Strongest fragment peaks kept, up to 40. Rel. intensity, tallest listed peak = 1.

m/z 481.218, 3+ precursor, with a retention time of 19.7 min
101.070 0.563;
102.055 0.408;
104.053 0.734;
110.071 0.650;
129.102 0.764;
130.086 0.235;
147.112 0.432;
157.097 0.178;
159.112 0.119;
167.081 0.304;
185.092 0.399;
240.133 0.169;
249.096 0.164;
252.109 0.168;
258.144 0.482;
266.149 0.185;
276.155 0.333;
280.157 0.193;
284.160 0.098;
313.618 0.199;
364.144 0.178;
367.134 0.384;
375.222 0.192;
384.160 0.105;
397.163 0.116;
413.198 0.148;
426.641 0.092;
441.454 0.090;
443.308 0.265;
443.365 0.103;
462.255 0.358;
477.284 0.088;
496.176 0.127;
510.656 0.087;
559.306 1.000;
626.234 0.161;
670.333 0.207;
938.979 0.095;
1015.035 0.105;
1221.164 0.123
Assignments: 559.306: y_5 | 129.102: y_1-H2O | 104.053: imm M | 110.071: imm H | 101.070: imm Q | 258.144: y_2-H2O | 147.112: y_1 | 102.055: imm E | 185.092: internal-PS | 367.134: internal-HND | 462.255: y_4 | 276.155: y_2 | 167.081: internal-PS-H2O | 130.086: y_1-NH3 | 670.333: y_6-NH3 | 313.618: b_5²⁺ | 280.157: y_5²⁺ | 375.222: y_3 | 266.149: internal-PSV-H2O | 157.097: internal-PS-CO | 252.109: internal-HN | 626.234: b_5 | 413.198: internal-PSVE | 496.176: internal-HNDE | 397.163: b_3 | 284.160: internal-PSV
Top hit: MQHNDEQPSVEK
Confidence: firm, 99%
Other contenders: -
Elemental formula: C58H92N18O23S; Calculated monoisotopic mass: 1440.6303 Da; Matched intensity: 83%; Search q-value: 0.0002; Neutral mass: 1440.632 Da

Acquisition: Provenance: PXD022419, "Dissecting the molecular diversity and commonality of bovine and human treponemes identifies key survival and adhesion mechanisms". Conditions of this sample: material: cell pellet. Protease for the digest: trypsin. What were the spectra measured on? Q Exactive.